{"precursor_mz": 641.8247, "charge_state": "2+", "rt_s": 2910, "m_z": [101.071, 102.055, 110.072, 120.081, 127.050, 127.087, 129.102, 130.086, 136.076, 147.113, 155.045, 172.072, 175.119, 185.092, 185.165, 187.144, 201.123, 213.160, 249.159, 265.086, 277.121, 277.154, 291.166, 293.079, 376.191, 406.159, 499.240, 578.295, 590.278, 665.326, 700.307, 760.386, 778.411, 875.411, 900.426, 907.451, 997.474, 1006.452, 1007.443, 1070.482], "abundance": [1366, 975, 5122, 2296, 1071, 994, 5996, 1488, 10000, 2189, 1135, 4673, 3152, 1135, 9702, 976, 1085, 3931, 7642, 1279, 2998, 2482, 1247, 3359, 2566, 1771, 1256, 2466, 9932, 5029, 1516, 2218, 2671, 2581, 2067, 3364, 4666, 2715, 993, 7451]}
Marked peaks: {"147.113": "y1 +K", "578.295": "y5", "665.326": "y6 +S", "778.411": "y7 +L", "907.451": "y8 +E", "1070.482": "y9 +M(diox)", "213.160": "b2 +VL", "376.191": "b3 +M(diox)", "129.102": "y1-H2O", "130.086": "y1-NH3", "185.165": "a2", "102.055": "E immonium"}
Best hit: VLM(diox)ELSGC(cam)TLK, 90%
Modified residues: dioxidation on M3 and carbamidomethylation on C8
Chemical formula: C53H95N13O19S2
Calculated mass: 1281.6309 Da
Mass error: +3.1 ppm
Backbone bonds with an ion: 6 of 10
Source protein: Vitellogenin domain-containing protein (DPMN_192633, A0A9D4BFA6)
Location: 89-99
Organism: Dreissena polymorpha

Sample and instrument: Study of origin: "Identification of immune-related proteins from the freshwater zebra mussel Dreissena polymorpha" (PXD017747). Origin (species): Dreissena polymorpha. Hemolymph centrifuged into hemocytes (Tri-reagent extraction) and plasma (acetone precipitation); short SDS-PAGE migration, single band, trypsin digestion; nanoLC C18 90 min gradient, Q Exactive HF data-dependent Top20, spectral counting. The digestion used trypsin. Data acquired on Q Exactive HF.